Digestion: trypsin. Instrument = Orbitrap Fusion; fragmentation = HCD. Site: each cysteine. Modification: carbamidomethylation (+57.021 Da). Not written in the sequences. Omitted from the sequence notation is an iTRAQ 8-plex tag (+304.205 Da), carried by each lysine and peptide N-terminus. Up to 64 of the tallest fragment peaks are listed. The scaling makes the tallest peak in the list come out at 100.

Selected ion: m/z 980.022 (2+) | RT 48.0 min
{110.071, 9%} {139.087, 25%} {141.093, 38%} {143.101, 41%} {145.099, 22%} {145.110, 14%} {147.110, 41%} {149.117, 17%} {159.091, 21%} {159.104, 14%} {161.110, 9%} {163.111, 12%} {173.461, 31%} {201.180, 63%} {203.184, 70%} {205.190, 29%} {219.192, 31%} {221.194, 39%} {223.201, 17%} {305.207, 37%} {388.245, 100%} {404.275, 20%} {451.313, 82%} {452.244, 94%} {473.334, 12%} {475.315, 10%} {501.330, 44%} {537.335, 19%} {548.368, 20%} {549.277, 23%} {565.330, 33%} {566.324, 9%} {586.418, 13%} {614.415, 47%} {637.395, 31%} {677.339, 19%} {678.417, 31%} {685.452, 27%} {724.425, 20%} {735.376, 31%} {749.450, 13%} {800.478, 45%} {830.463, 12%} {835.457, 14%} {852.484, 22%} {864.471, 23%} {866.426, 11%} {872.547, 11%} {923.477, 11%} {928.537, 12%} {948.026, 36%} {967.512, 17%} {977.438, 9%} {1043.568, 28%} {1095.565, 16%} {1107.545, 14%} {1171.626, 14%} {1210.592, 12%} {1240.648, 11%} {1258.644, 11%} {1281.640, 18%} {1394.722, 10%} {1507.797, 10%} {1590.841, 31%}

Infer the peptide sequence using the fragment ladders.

Precursor m/z = 980.022, charge = 2+, neutral mass = 1958.029 Da.

The y ladder begins at 19.018 (water plus a proton) and is read from the C-terminus:
y1 451.313: +432.295 = K(+304.21)
y2 637.395: +186.082 = W
y3 724.425: +87.030 = S
y4 852.484: +128.059 = Q
y5 967.512: +115.028 = D
y6 1095.565: +128.053 = Q
y7 1210.592: +115.027 = D
y8 1281.640: +71.048 = A
y9 1394.722: +113.082 = L/I
y10 1507.797: +113.075 = L/I
Subtract the last y ion from the whole peptide (MH+): 451.24 = M(+15.99) with the terminal +304.21

Here is the b series, read from the N-terminus and starting from a proton (1.007):
b1 452.244: +451.237 = M(+15.99) with the terminal +304.21
b2 565.330: +113.086 = L/I
b3 678.417: +113.087 = L/I
b4 749.450: +71.033 = A
b5 864.471: +115.021 = D
b7 1107.545: +243.074 = perhaps D + Q, or E + N (order unknown)

Sequence matched: M(ox)LLADQDQSWK (theoretical mass 1958.039 Da). The ladders do not distinguish L from I.

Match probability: 99%
Peak identities:
159.09 → imm. W
451.31 → y1
452.24 → b1
501.33 → b2-CH4SO
537.34 → a2
565.33 → b2
614.42 → b3-CH4SO
637.40 → y2
678.42 → b3
685.45 → b4-CH4SO
724.43 → y3
749.45 → b4
800.48 → b5-CH4SO
835.46 → y4-NH3
852.48 → y4
864.47 → b5
928.54 → b6-CH4SO
948.03 → precursor-CH4SO++
967.51 → y5
1043.57 → b7-CH4SO
1095.57 → y6
1107.55 → b7
1171.63 → b8-CH4SO
1210.59 → y7
1258.64 → b9-CH4SO
1281.64 → y8
1394.72 → y9
1507.80 → y10